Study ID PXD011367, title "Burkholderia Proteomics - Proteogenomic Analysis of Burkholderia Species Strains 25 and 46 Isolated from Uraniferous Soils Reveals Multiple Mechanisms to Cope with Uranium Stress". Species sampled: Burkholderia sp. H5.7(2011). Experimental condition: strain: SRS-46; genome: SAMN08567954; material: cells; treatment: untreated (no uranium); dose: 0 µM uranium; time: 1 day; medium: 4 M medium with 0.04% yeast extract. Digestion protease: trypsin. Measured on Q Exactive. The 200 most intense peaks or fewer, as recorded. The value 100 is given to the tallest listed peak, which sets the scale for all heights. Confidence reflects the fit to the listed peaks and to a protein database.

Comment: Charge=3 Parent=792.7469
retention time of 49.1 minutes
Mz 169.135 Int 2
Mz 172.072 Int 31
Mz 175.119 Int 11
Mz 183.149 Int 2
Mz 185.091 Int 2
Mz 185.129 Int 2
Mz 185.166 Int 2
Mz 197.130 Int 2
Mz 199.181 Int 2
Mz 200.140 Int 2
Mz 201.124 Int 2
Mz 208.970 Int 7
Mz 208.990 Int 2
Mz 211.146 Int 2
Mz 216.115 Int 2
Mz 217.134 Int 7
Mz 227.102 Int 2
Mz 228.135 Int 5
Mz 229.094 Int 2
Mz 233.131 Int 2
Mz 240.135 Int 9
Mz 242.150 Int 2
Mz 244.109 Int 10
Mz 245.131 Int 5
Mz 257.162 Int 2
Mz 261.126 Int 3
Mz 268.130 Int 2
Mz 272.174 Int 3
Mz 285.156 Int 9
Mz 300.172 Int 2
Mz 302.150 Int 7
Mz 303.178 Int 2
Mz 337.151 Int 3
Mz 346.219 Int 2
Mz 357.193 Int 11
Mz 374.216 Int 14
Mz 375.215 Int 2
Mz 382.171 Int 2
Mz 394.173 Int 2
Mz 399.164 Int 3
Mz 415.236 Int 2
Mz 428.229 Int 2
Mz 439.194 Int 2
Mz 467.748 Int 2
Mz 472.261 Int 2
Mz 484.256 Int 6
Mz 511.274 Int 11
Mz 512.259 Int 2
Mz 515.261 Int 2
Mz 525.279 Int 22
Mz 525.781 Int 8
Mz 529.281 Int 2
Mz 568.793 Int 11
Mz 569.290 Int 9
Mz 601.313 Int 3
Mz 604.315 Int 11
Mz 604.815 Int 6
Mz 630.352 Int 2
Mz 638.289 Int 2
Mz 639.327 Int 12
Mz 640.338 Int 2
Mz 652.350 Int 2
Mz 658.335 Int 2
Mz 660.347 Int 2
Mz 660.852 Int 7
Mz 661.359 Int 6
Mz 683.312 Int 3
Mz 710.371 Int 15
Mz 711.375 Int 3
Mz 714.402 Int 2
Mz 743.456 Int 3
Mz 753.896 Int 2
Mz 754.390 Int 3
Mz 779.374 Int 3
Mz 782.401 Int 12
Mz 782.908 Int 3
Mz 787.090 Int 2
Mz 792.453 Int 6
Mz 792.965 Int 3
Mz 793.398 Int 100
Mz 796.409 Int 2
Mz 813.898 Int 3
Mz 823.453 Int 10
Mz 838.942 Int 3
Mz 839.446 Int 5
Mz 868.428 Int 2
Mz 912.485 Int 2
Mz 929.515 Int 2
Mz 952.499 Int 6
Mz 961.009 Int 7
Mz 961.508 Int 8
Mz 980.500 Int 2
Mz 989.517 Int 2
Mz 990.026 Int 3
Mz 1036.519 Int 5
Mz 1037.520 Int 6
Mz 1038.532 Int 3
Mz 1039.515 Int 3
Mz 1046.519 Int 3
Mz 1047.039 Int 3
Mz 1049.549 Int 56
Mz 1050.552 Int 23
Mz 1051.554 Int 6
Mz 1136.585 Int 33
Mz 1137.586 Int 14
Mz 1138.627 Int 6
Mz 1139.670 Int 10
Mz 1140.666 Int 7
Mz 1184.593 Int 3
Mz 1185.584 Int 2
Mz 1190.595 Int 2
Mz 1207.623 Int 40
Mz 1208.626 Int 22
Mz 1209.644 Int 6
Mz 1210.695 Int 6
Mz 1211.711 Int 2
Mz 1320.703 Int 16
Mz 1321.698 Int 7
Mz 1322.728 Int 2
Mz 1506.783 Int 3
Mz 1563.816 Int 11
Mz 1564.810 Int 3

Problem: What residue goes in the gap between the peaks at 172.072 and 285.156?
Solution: It works out to 113.084, which fits leucine or isoleucine (L/I) (residue mass 113.084).

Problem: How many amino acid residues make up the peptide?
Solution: It has 22 residues.

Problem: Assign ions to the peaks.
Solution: [(175.119, "y1"), (303.178, "y2"), (374.216, "y3"), (511.274, "y4"), (639.327, "y5"), (710.371, "y6"), (823.453, "y7"), (952.499, "y8"), (1049.549, "y9"), (525.279, "y9^2+"), (1136.585, "y10"), (568.793, "y10^2+"), (1207.623, "y11"), (604.315, "y11^2+"), (1320.703, "y12"), (660.852, "y12^2+"), (1506.783, "y13"), (753.896, "y13^2+"), (1563.816, "y14"), (782.401, "y14^2+"), (838.942, "y15^2+"), (912.485, "y16^2+"), (961.009, "y17^2+"), (989.517, "y18^2+"), (172.072, "b2"), (285.156, "b3"), (1037.520, "b20^2+"), (357.193, "y3-NH3"), (467.748, "y8-H2O^2+"), (1190.595, "y11-NH3"), (652.350, "y12-NH3^2+"), (268.130, "b3-NH3"), (382.171, "b4-NH3"), (439.194, "b5-NH3"), (683.312, "b7-NH3"), (796.409, "b8-NH3"), (257.162, "a3"), (185.091, "internal-SP"), (185.129, "internal-IA"), (200.140, "internal-NL-CO"), (216.115, "internal-GW-CO"), (217.134, "internal-PF-CO"), (227.102, "internal-PE"), (228.135, "internal-NL"), (244.109, "internal-GW"), (245.131, "internal-PF"), (272.174, "internal-WI-CO"), (300.172, "internal-WI"), (302.150, "internal-GPF"), (415.236, "internal-GPFL"), (428.229, "internal-GWIA"), (601.313, "internal-PFLGW"), (714.402, "internal-PFLGWI"), (525.781, "y9^2+ 13C"), (569.290, "y10^2+ 13C"), (604.815, "y11^2+ 13C"), (661.359, "y12^2+ 13C"), (711.375, "y6 13C"), (782.908, "y14^2+ 13C"), (961.508, "y17^2+ 13C"), (990.026, "y18^2+ 13C"), (1050.552, "y9 13C"), (1051.554, "y9 13C2"), (1137.586, "y10 13C"), (1208.626, "y11 13C"), (1321.698, "y12 13C"), (1564.810, "y14 13C")]

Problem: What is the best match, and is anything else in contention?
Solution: {"GNLNGPFLGWIASPELAQHAQR": "99%"}

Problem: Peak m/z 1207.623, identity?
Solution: The signal at m/z 1207.623 corresponds to y11, namely the last 11 residues (ASPELAQHAQR), charge 1+.

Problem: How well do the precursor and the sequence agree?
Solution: Against the calculated m/z of 792.7451, the error is +2.3 ppm.

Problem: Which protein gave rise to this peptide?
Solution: 4-carboxymuconolactone decarboxylase (WJ53_26665, A0AB73G8Z7, Burkholderia ubonensis), residues 30 to 51; the same sequence is also encoded elsewhere (other genes: 8).